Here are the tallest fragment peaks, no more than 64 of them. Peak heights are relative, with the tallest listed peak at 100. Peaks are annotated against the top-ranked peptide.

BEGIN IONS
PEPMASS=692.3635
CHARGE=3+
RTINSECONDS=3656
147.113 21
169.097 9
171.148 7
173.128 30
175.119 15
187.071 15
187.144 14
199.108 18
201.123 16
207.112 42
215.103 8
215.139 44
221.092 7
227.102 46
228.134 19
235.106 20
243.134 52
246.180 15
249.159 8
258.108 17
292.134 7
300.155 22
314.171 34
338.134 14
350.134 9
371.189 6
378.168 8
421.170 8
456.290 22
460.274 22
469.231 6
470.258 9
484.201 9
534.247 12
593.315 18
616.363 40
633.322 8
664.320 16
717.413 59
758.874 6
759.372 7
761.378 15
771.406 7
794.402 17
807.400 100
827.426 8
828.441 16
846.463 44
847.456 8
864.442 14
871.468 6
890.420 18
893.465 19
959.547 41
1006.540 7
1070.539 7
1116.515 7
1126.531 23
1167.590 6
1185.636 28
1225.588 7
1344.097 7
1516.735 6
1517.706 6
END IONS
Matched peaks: 147.11 y1 | 173.13 y3++ | 187.07 GE internal | 199.11 EP-CO internal | 207.11 a2 | 215.10 VD internal | 215.14 EL-CO internal | 221.09 YG internal | 227.10 EP internal | 228.13 VQ internal | 235.11 b2 | 243.13 EL internal | 246.18 y2 | 258.11 QE internal | 292.13 b3 | 300.16 GEL internal | 314.17 VDV internal | 350.13 YGE internal | 371.19 GVDV internal | 421.17 b4 | 460.27 y4 | 469.23 EPEI internal | 470.26 ELVQ internal | 484.20 QEPE internal | 534.25 b5 | 593.32 y11++ | 616.36 y6 | 633.32 b6 | 717.41 y7 | 761.38 b7 | 771.41 y14++ | 828.44 y8-H2O | 846.46 y8 | 890.42 b8 | 959.55 y9 | 1116.52 b10 | 1185.64 y11 | 1516.74 b14
Assignment: AYGELVQEPEIETGVDVVK (90%)
Mods: none
Formula: C92H147N21O33
Calculated monoisotopic mass: 2074.0470 Da
Mass error: +10.4 ppm
Protein: Isocitrate lyase (SMACR_04370, A0A8S8ZJP5)
Residues: 493-511
Protein's organism: Sordaria macrospora
Measured neutral mass: 2074.069 Da
Order taken from the database: A1-Y2, P9-E10

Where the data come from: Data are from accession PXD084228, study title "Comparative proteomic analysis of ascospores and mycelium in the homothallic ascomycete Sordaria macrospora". Species of origin: Sordaria macrospora. Experimental condition: genotype: wild type; medium: SWG medium. Proteolytic enzyme: trypsin. Mass spectrometer Q Exactive HF, fragmentation HCD.